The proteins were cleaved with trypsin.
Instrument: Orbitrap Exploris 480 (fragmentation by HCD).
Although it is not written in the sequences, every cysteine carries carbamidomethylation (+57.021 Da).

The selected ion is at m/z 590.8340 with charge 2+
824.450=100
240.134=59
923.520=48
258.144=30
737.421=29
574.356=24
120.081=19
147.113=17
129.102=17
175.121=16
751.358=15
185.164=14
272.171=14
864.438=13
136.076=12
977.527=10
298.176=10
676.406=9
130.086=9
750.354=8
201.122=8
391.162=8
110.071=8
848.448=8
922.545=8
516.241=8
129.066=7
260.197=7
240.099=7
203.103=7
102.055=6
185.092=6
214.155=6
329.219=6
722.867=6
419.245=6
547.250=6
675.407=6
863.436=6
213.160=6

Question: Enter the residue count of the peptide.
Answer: The peptide has 12 residues.

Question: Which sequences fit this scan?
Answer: GSIVSYGGTVLK (99%)

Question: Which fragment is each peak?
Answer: 129.102 (y1-18), 130.086 (y1-17), 136.076 (immonium Y), 147.113 (y1), 185.164 (internal-IV-28), 201.122 (internal-SI), 213.160 (internal-IV), 240.134 (b3-18), 258.144 (b3), 260.197 (y2), 574.356 (y6), 737.421 (y7), 824.450 (y8), 923.520 (y9)

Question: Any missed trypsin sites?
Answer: Count: 0.

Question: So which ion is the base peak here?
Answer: The ion observed at m/z 824.450 is y8. It represents the last 8 residues (SYGGTVLK), charge 1+.

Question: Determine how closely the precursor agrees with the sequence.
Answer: Error +3.0 ppm vs. calculated m/z 590.8322.